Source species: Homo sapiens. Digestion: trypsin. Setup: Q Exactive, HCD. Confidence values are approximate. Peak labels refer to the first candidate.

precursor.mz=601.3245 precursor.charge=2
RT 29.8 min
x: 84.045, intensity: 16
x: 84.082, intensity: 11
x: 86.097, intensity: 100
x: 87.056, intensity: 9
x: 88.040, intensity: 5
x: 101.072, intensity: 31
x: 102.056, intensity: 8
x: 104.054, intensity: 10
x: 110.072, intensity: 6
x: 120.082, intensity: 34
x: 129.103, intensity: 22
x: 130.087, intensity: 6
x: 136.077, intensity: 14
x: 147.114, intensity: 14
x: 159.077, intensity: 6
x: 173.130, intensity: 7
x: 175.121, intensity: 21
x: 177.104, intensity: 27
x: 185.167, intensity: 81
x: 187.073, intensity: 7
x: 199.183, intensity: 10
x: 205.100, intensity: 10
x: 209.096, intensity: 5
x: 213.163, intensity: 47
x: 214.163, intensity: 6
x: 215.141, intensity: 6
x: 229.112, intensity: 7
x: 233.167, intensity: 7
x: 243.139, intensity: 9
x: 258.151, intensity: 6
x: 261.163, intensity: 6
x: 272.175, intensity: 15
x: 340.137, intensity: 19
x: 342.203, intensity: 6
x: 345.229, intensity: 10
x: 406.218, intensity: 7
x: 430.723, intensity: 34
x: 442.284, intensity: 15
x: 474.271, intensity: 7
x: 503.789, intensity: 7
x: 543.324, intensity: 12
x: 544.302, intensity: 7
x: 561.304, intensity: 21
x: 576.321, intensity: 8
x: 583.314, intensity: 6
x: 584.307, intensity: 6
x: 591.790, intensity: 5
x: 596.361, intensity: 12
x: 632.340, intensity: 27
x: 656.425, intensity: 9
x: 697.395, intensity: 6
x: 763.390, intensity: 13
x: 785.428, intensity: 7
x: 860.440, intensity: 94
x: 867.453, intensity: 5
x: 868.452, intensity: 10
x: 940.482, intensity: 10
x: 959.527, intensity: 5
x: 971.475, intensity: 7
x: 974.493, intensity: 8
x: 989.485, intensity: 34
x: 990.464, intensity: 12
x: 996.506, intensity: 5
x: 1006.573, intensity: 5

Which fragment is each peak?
{"175.121": "y1 +R", "345.229": "y3 +GL", "474.271": "y4 +E", "561.304": "y5 +S", "632.340": "y6 +A", "763.390": "y7 +M", "860.440": "y8 +P", "430.723": "y8 2+", "989.485": "y9 +E", "213.163": "b2 +VI", "342.203": "b3 +E", "971.475": "y9-H2O", "185.167": "a2", "159.077": "internal AS", "187.073": "internal EG", "215.141": "internal IE-CO", "243.139": "internal IE", "84.045": "imm. E-H2O", "86.097": "imm. L/I", "102.056": "imm. E", "104.054": "imm. M"}

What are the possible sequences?
VIEPMASEGLR
Match probability: 0.99

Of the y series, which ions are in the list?
y1, y3, y4, y5, y6, y7, y8 and y9.

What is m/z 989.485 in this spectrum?
mz=989.485; ion=y9; description=the last 9 residues (EPMASEGLR), charge 1+

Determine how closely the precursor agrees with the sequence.
That is an error of +14.3 ppm, since the calculated m/z is 601.3159.

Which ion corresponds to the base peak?
The peak at m/z 86.097 is the ion imm. L/I, which here means the immonium ion of leucine or isoleucine.